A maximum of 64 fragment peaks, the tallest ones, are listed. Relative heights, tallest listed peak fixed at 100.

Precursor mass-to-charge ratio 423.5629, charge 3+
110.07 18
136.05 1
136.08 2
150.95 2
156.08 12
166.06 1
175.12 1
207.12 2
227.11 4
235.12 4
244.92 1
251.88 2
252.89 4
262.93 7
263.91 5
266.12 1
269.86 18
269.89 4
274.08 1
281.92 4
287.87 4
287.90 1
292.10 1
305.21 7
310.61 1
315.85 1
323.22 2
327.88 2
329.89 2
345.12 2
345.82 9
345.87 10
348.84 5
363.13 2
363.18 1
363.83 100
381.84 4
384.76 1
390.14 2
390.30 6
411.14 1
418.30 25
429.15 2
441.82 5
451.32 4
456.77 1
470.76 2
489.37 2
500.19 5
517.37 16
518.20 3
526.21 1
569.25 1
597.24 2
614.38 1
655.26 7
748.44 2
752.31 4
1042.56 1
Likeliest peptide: [TMTpro]-LVPHQM[Dioxidation]AH
Reliability: highly likely
Chemical formula: C49[13C]7H90N14[15N]2O15S | Calculated monoisotopic mass: 1267.6668 Da | Error: +0.1 ppm | Matched intensity: 36% | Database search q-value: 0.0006 | Measured neutral mass: 1267.667 Da | Residues the ladder does not order: none
Annotation: y1 = 156.08 | y2 = 227.11 | y3 = 390.14 | y4 = 518.20 | y5 = 655.26 | y6 = 752.31 | b1 = 418.30 | b2 = 517.37 | b6 = 1042.56 | y4-18 = 500.19 | a1 = 390.30 | a2 = 489.37 | int. QM[Dioxidation]A = 363.13 | int. PHQ = 363.18 | int. HQM[Dioxidation] = 429.15 | int. PHQM[Dioxidation] = 526.21 | int. PHQM[Dioxidation]A = 597.24 | H immonium = 110.07 | intact tag = 305.21

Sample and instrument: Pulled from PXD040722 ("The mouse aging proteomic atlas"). Source organism: Mus musculus. Conditions of this sample: strain: C57BL/6J; genotype: wild type; mixed in run: ages 6, 15, 24 and 30 months. Peptides were produced with trypsin as the protease. The instrument in this experiment was Orbitrap Fusion Lumos.